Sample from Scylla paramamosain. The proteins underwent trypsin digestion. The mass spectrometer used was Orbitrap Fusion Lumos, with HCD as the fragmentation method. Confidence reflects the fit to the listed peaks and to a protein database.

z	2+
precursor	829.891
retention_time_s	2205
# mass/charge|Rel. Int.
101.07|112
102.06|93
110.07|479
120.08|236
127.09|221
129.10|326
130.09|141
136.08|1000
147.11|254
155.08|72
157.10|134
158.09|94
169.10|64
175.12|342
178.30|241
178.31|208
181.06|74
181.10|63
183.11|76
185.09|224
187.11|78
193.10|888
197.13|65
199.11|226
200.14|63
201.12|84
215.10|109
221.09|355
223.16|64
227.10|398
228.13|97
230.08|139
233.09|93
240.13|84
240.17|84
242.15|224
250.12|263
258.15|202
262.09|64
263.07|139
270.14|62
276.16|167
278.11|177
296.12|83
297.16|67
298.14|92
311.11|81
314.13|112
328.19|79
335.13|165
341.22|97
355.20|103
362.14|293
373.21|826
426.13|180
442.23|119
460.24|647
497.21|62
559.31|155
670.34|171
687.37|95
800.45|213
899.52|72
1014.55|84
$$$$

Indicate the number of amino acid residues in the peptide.
Residue count: 14.

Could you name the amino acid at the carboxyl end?
It is lysine (K).

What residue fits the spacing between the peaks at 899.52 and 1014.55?
That is a gap of 115.03, so it matches aspartate (D) (residue mass 115.03).

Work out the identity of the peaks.
ion	m/z
y1 +K	147.11
y2 +E	276.16
y3 +P	373.21
y4 +S	460.24
y5 +V	559.31
y6 +Q	687.37
y7 +I	800.45
y8 +V	899.52
y9 +D	1014.55
b2 +GY	221.09
b3 +N	335.13
y1-18	129.10
y1-17	130.09
y2-18	258.15
y3-18	355.20
y4-18	442.23
y6-17	670.34
a2	193.10
SP-28 internal	157.10
VS-18 internal	169.10
SP internal	185.09
VS internal	187.11
PE-28 internal	199.11
QV-28 internal	200.14
DV internal	215.10
PE internal	227.10
QV internal	228.13
IQ internal	242.15
YN-28 internal	250.12
M[Oxidation]D internal	263.07
YN internal	278.11
SPE-18 internal	296.12
YM[Oxidation] internal	311.11
SPE internal	314.13
DVI internal	328.19
VIQ internal	341.22
M[Oxidation]DV internal	362.14
YM[Oxidation]D internal	426.13
immonium Q	101.07
immonium E	102.06
immonium Y	136.08

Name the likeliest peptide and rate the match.
1. GYNYM[Oxidation]DVIQVSPEK, probability 99%

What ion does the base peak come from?
m/z 136.08 is immonium Y: the immonium ion of tyrosine.

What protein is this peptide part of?
Acireductone dioxygenase (O3P69_000518, A0AAW0UTM3), residues 116 to 129.

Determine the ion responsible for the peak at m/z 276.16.
The signal at m/z 276.16 corresponds to y2, namely the last 2 residues (EK), charge 1+.